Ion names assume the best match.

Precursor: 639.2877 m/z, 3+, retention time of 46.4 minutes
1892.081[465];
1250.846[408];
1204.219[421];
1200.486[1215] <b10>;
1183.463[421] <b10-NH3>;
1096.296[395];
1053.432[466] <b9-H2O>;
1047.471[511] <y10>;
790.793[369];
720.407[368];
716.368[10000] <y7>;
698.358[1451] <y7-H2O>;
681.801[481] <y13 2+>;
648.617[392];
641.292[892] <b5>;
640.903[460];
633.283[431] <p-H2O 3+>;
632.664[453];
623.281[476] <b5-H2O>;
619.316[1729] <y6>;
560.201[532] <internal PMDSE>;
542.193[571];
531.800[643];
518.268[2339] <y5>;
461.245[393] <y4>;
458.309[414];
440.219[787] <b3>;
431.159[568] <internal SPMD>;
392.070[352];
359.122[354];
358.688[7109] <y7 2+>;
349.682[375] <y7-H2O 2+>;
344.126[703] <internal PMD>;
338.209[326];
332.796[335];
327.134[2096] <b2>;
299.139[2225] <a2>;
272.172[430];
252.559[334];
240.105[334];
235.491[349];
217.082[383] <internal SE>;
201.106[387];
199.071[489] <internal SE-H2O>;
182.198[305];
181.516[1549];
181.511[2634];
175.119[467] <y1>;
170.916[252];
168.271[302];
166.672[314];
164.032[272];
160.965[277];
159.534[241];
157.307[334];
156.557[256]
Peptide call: YYLNSPMDSEPTGNTAR 99%
Modified residues: none | Formula: C81H122N22O30S | Precursor mass error: -0.3 ppm | Backbone bonds with an ion: 10 of 16 | Protein match: Uncharacterized protein (CHLRE_02g092800v5, A8I9F3) | Protein's organism: Chlamydomonas reinhardtii | Order taken from the database: P6-M7, D8-E10, N14-A16

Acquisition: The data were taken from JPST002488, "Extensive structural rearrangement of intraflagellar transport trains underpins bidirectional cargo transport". The sample was taken from Chlamydomonas reinhardtii. Conditions of this sample: strain: CC-4422 (dhc1b-3, mt+); genotype: dhc1b-3 temperature-sensitive dynein-2 heavy chain mutant; material: cilia; treatment: 34 °C for 10 hours, in situ DSSO cross-linking; medium: Tris-acetate-phosphate (TAP); extract: DSSO cross-linked peptides, size exclusion chromatography fraction; fraction: SEC B12. Digest: trypsin. The instrument used was Orbitrap Eclipse.